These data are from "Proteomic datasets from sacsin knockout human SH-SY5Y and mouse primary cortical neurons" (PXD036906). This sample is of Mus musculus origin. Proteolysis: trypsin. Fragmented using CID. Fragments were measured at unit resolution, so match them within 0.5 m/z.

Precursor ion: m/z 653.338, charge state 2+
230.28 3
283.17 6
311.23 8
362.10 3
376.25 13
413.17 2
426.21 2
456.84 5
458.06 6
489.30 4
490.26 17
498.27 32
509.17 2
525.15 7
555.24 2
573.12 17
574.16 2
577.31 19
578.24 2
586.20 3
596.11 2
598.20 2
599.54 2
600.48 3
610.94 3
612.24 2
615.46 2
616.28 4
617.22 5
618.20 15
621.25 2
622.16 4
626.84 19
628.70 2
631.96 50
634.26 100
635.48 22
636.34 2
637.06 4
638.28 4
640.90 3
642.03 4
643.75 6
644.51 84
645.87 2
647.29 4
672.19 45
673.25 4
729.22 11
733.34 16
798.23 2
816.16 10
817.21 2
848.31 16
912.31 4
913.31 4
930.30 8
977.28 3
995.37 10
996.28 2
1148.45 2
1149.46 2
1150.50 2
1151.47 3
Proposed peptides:
#1 FYFDVGSNK[TMT6plex] (99%)
Modified residues: a TMT 6/10/11-plex tag on K9
Molecular formula: C59[13C]4H89N12[15N]O17
Monoisotopic mass: 1304.6604 Da
Explained intensity: 68%
Bonds covered: 7 of 8
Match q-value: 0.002
Protein: Purine-rich element-binding protein gamma (Purg, Q8R4E6)
Location: 277-285
Neutral mass: 1304.661 Da
Residues the ladder does not order: F1-Y2
Marked peaks:
m/z 283.17: a2
m/z 376.25: y1
m/z 458.06: b3
m/z 490.26: y2
m/z 498.27: y7^2
m/z 555.24: b4-H2O
m/z 573.12: b4
m/z 574.16: b4 M+1
m/z 577.31: y3
m/z 578.24: y3 M+1
m/z 616.28: y4-H2O
m/z 617.22: y4-NH3
m/z 634.26: y4
m/z 644.51: parent-H2O^2
m/z 672.19: b5
m/z 673.25: b5 M+1
m/z 729.22: b6
m/z 733.34: y5
m/z 798.23: b7-H2O
m/z 816.16: b7
m/z 817.21: b7 M+1
m/z 848.31: y6
m/z 912.31: b8-H2O
m/z 930.30: b8
m/z 995.37: y7
m/z 996.28: y7 M+1